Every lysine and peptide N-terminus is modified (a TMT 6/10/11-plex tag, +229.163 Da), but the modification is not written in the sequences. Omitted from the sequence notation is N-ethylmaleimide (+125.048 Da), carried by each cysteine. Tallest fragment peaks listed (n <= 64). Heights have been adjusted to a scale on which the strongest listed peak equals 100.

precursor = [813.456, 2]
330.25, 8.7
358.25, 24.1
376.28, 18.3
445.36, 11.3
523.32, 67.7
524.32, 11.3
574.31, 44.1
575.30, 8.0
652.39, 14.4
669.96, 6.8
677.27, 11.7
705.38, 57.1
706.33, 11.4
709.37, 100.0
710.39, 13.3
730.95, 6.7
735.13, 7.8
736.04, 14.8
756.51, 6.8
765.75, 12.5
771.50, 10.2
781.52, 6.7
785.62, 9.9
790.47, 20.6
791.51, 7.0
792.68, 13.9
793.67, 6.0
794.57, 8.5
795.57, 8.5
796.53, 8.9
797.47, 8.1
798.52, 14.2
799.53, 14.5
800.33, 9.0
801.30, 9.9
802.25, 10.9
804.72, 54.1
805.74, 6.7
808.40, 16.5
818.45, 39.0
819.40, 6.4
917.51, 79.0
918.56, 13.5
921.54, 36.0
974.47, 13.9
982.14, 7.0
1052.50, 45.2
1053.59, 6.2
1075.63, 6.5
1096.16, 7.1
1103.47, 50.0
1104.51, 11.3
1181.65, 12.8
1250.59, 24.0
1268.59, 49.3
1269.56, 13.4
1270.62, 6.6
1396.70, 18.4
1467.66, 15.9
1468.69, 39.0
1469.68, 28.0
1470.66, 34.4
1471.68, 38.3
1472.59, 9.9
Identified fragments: y1 +K = 376.28, y2 +F = 523.32, y3 +E = 652.39, y4 +G = 709.37, y5 +V = 808.40, y6 +L = 921.54, y7 +M = 1052.50, y8 +E = 1181.65, y9 +S = 1268.59, b1 +Q = 358.25, b2 +S = 445.36, b3 +E = 574.31, b4 +M = 705.38, b5 +L = 818.45, b6 +V = 917.51, b7 +G = 974.47, b8 +E = 1103.47, b9 +F = 1250.59, y5-H2O = 790.47, b5-NH3 = 801.30, a1 = 330.25, a4 = 677.27, a8 = 1075.63, p-H2O++ = 804.72, y2 isotope = 524.32, b3 isotope = 575.30, b4 isotope = 706.33, y4 isotope = 710.39, b5 isotope = 819.40, b6 isotope = 918.56, y7 isotope = 1053.59, b8 isotope = 1104.51, y9 isotope = 1269.56
Best hit: QSEMLVGEFK, 0.99
Modifications: only the fixed ones | Molecular formula: C67[13C]8H122N14[15N]2O21S | Calculated monoisotopic mass: 1624.8900 Da | Intensity explained: 69% | Organism: Mus musculus | Order not fixed by the main ion series: none

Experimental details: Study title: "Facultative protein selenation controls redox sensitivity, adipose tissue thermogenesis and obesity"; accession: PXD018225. Derived from Mus musculus. The digestion used trypsin. Fragmentation was carried out by CID, with LTQ Orbitrap Velos as the instrument. Fragment masses are of low resolution, good to about 0.5 m/z.